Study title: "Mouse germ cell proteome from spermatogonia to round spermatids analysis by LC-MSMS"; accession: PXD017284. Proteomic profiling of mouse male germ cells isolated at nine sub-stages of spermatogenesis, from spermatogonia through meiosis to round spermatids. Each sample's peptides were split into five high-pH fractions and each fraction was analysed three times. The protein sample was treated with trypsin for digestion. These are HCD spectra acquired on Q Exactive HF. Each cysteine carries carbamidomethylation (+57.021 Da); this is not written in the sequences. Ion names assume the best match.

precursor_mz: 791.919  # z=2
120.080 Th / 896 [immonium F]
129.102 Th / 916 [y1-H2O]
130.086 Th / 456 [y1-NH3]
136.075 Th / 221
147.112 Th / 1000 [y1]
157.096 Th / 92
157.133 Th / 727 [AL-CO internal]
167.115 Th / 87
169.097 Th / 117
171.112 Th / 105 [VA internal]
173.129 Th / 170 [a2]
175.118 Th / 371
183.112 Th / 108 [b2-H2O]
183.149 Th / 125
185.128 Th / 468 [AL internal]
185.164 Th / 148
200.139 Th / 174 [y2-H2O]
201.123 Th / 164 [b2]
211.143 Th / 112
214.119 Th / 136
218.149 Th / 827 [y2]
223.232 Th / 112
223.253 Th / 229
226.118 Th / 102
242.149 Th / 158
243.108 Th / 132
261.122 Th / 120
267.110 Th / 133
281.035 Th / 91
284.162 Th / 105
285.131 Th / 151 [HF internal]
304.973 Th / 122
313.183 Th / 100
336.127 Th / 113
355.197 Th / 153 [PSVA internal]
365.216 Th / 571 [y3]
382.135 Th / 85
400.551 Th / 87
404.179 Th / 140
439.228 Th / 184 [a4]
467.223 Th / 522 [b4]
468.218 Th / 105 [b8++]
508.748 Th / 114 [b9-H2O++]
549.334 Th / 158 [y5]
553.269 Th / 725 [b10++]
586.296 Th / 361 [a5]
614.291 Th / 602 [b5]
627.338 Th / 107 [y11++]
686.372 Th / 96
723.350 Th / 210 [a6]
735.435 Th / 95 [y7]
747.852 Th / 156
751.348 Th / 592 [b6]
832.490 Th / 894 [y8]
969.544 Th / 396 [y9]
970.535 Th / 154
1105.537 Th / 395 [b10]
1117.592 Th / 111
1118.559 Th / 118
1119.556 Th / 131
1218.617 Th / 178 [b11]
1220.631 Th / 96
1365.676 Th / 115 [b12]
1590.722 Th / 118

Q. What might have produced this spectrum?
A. LSEHFHPSVALFAK
Chance of being right: 99%

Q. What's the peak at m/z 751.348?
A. You are looking at b6 at m/z 751.348, which corresponds to the first 6 residues (LSEHFH), charge 1+.

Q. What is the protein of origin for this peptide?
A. CCAAT/enhancer-binding protein zeta (Cebpz, P53569), residues 720 to 733.

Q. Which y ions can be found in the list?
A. y1, y2, y3, y5, y7, y8, y9 and y11.